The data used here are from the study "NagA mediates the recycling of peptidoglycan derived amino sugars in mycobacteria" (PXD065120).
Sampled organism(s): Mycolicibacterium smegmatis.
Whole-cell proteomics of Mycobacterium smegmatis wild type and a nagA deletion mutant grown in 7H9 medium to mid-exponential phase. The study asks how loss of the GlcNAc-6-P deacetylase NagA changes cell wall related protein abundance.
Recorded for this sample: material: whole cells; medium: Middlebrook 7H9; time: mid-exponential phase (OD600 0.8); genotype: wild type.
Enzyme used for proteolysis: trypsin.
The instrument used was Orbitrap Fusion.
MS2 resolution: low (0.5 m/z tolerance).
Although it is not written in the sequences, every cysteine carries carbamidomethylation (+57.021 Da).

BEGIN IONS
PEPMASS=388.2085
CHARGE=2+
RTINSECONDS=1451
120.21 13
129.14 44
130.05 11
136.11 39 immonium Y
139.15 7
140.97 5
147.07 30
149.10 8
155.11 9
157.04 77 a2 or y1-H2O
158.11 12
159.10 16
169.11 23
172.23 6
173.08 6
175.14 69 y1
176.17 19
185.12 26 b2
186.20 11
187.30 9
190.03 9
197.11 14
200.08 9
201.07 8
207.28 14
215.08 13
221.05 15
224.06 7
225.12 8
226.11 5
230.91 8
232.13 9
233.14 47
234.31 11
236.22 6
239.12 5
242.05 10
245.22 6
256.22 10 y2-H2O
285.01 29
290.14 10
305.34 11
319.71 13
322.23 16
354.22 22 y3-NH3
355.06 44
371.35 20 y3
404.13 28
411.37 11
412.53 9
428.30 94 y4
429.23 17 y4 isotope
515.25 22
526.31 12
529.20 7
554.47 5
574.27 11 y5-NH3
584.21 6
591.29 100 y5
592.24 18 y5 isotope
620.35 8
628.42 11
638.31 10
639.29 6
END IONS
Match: SPYGPVR
Est. probability: 0.95
Modifications: none | Precursor error: +0.0 ppm | Cleavages seen: 4 of 6 | From protein: Allophanate hydrolase (atzF, A0QUF4) | Location: 106-112 | Neutral mass: 774.402 Da | Order not shown by the fragments: S1-P2, P5-V6